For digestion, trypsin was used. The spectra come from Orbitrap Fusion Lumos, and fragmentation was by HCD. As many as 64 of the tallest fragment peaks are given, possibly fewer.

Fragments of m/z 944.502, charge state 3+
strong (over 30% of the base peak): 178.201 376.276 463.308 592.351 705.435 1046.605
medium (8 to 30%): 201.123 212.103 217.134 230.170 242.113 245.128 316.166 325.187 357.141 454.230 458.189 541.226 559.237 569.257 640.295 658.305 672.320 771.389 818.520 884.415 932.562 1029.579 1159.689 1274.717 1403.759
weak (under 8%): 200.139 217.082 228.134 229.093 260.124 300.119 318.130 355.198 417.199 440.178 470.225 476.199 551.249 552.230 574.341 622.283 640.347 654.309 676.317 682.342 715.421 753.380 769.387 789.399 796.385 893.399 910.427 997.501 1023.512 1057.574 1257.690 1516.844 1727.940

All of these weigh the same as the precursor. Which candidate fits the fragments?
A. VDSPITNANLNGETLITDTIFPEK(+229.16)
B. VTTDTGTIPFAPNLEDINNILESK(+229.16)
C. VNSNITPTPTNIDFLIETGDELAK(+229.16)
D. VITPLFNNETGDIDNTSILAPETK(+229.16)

Candidate B, VTTDTGTIPFAPNLEDINNILESK(+229.16). Per candidate, the matched b and y ions number 1 for A, 16 for B, 1 for C and 1 for D.

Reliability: firm
Fragment ions: y4 705.435 | y3 592.351 | y2 463.308 | y7 1046.605 | y1 376.276 | internal PNLED 569.257 | tag ion 230.170 | internal PN 212.103 | y5 818.520 | b7-H2O 658.305 | y6 932.562 | y9 1274.717 | y8 1159.689 | internal PF 245.128 | internal PNLE 454.230 | internal PFA 316.166 | b8-H2O 771.389 | internal PF-CO 217.134 | y10 1403.759 | internal PNL 325.187 | y7-NH3 1029.579 | internal TGT-H2O 242.113 | b2 201.123 | internal TTD 318.130 | y3-H2O 574.341 | internal NL-CO 200.139 | y13 1727.940 | internal TD 217.082 | internal TTD-H2O 300.119 | internal PFAPNL 640.347 | internal PNLEDI 682.342 | b7 676.317 | internal NN 229.093 | b4 417.199 | y11 1516.844 | y9-NH3 1257.690 | internal NL 228.134 | internal TGT 260.124 | b8 789.399